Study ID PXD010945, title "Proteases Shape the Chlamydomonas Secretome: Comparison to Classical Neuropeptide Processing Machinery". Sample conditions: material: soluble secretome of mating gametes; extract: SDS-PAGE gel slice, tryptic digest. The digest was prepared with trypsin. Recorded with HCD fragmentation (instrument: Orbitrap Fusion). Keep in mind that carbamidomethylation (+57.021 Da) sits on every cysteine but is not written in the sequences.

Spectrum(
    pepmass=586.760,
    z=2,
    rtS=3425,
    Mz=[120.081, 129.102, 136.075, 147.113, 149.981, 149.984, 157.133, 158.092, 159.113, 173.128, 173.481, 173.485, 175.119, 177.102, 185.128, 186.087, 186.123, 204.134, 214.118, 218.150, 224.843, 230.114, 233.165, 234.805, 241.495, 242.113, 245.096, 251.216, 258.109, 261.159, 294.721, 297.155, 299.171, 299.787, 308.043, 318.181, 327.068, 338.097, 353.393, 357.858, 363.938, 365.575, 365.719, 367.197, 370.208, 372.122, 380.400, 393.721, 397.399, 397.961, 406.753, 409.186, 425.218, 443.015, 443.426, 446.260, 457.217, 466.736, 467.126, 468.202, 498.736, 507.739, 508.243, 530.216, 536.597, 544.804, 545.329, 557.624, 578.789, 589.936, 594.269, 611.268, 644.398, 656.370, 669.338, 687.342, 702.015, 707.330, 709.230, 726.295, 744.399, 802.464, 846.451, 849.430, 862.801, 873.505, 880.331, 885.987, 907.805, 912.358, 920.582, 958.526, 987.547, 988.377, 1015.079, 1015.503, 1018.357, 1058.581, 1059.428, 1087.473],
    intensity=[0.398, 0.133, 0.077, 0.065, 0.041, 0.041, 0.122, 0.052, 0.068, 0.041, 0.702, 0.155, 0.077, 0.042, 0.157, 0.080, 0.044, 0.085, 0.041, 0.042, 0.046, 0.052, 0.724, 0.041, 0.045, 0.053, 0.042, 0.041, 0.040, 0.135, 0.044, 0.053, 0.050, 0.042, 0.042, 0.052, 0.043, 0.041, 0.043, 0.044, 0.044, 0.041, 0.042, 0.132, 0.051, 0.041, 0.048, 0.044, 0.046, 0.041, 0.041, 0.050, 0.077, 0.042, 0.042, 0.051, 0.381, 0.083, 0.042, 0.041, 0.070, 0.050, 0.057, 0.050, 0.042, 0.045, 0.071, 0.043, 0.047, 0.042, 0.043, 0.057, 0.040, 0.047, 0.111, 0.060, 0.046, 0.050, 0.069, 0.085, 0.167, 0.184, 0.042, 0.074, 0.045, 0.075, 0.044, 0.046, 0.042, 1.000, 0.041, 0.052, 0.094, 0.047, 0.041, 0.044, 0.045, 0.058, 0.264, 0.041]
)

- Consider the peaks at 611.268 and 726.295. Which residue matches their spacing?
  The difference is 115.027, which corresponds to aspartate (D), residue mass 115.027.

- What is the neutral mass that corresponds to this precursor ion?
  Taking the proton mass 1.00728 off the m/z and then multiplying by 2 gives 1171.505 Da.

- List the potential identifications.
  LFGEDDEYGK - 0.99

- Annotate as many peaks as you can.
  imm. F 120.081
y1-H2O 129.102
imm. Y 136.075
y1 147.113
y2-H2O 186.123
y2 204.134
a2 233.165
b2 261.159
b3 318.181
y3 367.197
y9 2+ 530.216
y5 611.268
y6 726.295
y8 912.358
y9 1059.428
Likely also present: IANAGTVVVEAK [z=2] - b2 185.128, y2 218.150, b3 299.171, b4 370.208, y4 446.260, y5 545.329, y6 644.398, y8 802.464, y9 873.505, y10 987.547, y11 1058.581